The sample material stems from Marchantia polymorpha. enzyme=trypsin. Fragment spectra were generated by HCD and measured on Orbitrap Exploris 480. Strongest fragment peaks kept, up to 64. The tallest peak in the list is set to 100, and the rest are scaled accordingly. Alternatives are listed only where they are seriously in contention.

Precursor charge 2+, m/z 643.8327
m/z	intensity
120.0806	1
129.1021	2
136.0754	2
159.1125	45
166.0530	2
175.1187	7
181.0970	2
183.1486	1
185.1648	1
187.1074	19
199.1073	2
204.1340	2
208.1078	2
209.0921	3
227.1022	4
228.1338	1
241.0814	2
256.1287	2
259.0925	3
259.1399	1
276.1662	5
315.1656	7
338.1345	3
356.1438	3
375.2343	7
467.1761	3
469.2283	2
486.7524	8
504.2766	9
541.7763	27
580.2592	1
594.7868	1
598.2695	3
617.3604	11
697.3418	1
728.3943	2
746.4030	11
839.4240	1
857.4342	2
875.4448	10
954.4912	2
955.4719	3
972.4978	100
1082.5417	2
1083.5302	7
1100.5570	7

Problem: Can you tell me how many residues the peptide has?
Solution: It has 11 residues.

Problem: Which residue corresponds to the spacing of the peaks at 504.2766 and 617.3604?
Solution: The step is 113.0838; leucine or isoleucine (L/I) has residue mass 113.0841 and matches it.

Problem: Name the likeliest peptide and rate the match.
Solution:
  SVQPEELEVTR (0.99)

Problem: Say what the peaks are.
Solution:
972.4978	y_8
159.1125	a_2
541.7763	y_9-H2O^2+
187.1074	b_2
746.4030	y_6
617.3604	y_5
875.4448	y_7
504.2766	y_4
486.7524	y_8^2+
1083.5302	y_9-NH3
1100.5570	y_9
175.1187	y_1
375.2343	y_3
315.1656	b_3
276.1662	y_2
227.1022	PE internal
356.1438	PEE internal
338.1345	PEE-H2O internal
209.0921	PE-H2O internal
259.0925	EE internal
598.2695	PEELE internal
955.4719	y_8-NH3
199.1073	PE-CO internal
241.0814	EE-H2O internal
469.2283	PEEL internal
857.4342	y_7-H2O
728.3943	y_6-H2O
1082.5417	y_9-H2O
954.4912	y_8-H2O
228.1338	VQ internal
697.3418	PEELEV internal
259.1399	y_2-NH3

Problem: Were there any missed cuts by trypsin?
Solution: None present.

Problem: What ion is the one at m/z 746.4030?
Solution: Peak at m/z 746.4030, assigned y_6: the last 6 residues (ELEVTR), charge 1+.

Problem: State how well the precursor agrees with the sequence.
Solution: Theoretical m/z 643.8330; mass error -0.4 ppm.